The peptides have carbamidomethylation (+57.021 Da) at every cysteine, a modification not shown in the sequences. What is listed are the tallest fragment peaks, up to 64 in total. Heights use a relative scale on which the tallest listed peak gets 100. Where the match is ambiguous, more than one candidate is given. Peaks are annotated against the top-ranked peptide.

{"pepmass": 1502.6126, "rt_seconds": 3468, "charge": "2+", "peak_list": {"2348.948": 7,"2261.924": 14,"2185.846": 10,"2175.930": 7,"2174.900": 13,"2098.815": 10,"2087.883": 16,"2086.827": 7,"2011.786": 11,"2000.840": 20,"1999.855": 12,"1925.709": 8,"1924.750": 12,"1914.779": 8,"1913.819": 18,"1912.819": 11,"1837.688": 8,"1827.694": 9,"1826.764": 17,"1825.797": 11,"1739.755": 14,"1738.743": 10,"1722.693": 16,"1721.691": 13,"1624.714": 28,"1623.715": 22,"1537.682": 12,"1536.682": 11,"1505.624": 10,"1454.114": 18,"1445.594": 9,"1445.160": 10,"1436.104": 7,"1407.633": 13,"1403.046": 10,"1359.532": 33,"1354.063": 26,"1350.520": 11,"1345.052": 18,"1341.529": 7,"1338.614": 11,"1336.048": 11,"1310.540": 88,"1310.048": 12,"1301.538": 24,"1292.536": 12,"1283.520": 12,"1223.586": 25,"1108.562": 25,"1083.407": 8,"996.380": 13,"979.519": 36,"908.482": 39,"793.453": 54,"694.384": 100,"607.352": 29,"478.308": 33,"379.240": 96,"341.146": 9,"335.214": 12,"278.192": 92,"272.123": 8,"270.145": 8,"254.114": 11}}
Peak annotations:
m/z 254.114: int(SPS-H2O)
m/z 270.145: b3-H2O
m/z 272.123: int(SPS)
m/z 278.192: y2
m/z 379.240: y3
m/z 478.308: y4
m/z 607.352: y5
m/z 694.384: y6
m/z 793.453: y7
m/z 908.482: y8
m/z 979.519: y9
m/z 1108.562: y10
m/z 1223.586: y11
m/z 1283.520: b14
m/z 1310.048: y26-H3PO4^2
m/z 1338.614: y12
m/z 1350.520: y26-NH3^2
m/z 1407.633: y13-H3PO4
m/z 1505.624: y13
m/z 1536.682: y14-H3PO4
m/z 1537.682: y14-H3PO4+i
m/z 1623.715: y15-H3PO4
m/z 1624.714: y15-H3PO4+i
m/z 1721.691: y15
m/z 1722.693: y15+i
m/z 1738.743: y16-H3PO4
m/z 1739.755: y16-H3PO4+i
m/z 1912.819: y18-H3PO4
m/z 1913.819: y18-H3PO4+i
Ranked matches:
* VTSPSSSSSSSSSDSES(ph)DDEADVSEVTPR(+6) (almost certain, 98%)
Modified residues: phosphorylation on S17 and a heavy SILAC label on R29; Chemical formula: C106[13C]6H181N32O62P; Calculated mass: 3003.1933 Da; Backbone bonds with an ion: 13 of 28; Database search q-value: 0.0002; Protein match: Isoform 2 of NADH dehydrogenase [ubiquinone] flavoprotein 3, mitochondrial (NDUFV3, P56181-2); Position in protein: 148-176; Species: Homo sapiens; Residues the ladder does not order: V1-D14, S15-E16, P28-R29

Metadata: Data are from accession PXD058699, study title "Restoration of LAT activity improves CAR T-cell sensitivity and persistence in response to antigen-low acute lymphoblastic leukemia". Sample origin: Homo sapiens. Conditions of this sample: strain: Jurkat (CD22BBz CAR clone) co-incubated with NALM6; material: cells; time: 15 min co-incubation; extract: phosphopeptides (TiO2 and Fe-NTA enrichment); fraction: high pH fraction 6. Peptides were generated by digestion with trypsin. Setup: Q Exactive HF-X, HCD.